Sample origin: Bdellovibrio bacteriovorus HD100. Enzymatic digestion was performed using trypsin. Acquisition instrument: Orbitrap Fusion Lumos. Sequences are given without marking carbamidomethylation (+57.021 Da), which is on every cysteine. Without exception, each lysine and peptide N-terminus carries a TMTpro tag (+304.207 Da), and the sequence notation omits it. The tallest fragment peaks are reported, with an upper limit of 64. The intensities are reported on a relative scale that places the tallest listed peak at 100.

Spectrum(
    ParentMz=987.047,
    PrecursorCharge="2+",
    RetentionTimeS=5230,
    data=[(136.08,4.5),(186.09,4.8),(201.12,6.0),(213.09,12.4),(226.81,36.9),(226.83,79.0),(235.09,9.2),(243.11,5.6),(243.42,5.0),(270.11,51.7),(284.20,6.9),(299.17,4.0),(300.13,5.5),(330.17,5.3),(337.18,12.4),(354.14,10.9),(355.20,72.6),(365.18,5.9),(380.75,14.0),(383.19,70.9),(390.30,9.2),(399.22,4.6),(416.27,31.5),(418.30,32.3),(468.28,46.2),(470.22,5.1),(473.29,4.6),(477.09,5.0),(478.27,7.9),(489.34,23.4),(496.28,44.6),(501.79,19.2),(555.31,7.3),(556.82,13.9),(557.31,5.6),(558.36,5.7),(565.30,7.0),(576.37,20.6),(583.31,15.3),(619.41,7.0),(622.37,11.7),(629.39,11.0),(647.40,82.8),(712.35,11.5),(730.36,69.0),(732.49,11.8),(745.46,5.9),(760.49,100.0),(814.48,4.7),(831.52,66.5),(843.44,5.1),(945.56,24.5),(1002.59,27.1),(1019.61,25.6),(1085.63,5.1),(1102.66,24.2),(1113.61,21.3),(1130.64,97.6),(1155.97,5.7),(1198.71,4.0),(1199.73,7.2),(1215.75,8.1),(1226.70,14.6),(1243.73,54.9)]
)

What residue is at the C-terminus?
E, that is, glutamate.

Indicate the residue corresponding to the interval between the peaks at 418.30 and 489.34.
gap=71.04; residue=alanine (A); residue mass=71.04

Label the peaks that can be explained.
235.09 y2+, 730.36 y7+, 843.44 y8+, 418.30 b1+, 489.34 b2+, 576.37 b3+, 647.40 b4+, 760.49 b5+, 831.52 b6+, 945.56 b7+, 1002.59 b8+, 1130.64 b9+, 1243.73 b10+, 330.17 y3-H2O+, 712.35 y7-H2O+, 558.36 b3-H2O+, 629.39 b4-H2O+, 1113.61 b9-NH3+, 1226.70 b10-NH3+, 390.30 a1+, 619.41 a4+, 732.49 a5+, 1102.66 a9+, 186.09 internal AN, 201.12 internal LS, 213.09 internal PD, 243.11 internal ANG, 270.11 internal PDG, 284.20 internal GLL, 299.17 internal IAN, 300.13 internal NGQ, 383.19 internal IPDG, 399.22 internal DGLL, 496.28 internal PDGLL, 583.31 internal PDGLLS

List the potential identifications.
  IASAIANGQIPDGLLSE	confident

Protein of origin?
beta-N-acetylhexosaminidase (bglX2, Q6MRE1), residues 354 to 370.

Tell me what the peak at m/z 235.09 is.
m/z 235.09 is identified as y2+, representing the last 2 residues (SE), charge 1+.

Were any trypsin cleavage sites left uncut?
None present.

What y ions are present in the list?
y2, y7 and y8.